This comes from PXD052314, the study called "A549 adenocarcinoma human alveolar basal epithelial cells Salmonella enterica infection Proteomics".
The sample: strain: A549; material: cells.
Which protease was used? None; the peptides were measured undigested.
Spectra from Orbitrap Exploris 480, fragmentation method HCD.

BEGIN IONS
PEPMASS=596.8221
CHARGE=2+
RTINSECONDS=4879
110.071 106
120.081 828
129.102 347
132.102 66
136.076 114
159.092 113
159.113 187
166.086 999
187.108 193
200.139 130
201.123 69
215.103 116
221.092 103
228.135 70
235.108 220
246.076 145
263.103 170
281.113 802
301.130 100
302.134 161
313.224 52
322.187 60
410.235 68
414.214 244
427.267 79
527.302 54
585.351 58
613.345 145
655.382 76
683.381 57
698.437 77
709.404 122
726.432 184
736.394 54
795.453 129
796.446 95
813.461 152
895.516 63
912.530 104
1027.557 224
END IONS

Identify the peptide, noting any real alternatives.
AKLNWLSVDF, probability 99%

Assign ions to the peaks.
120.081 is imm F, 159.092 is imm W, 159.113 is int SV-28, 166.086 is y1, 187.108 is int SV, 200.139 is b2, 201.123 is int LS, 215.103 is int VD, 228.135 is int LN, 263.103 is y2-18, 281.113 is y2, 301.130 is int NW, 302.134 is int SVD, 313.224 is b3, 410.235 is b4-17, 414.214 is int LNW, 427.267 is b4, 585.351 is a5, 613.345 is b5, 698.437 is a6, 709.404 is b6-17, 726.432 is b6, 795.453 is b7-18, 813.461 is b7, 912.530 is b8, 1027.557 is b9

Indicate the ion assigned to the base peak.
That peak, m/z 166.086, is y1: the last residue (F), charge 1+.

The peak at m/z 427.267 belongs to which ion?
The ion observed at m/z 427.267 is b4. It represents the first 4 residues (AKLN), charge 1+.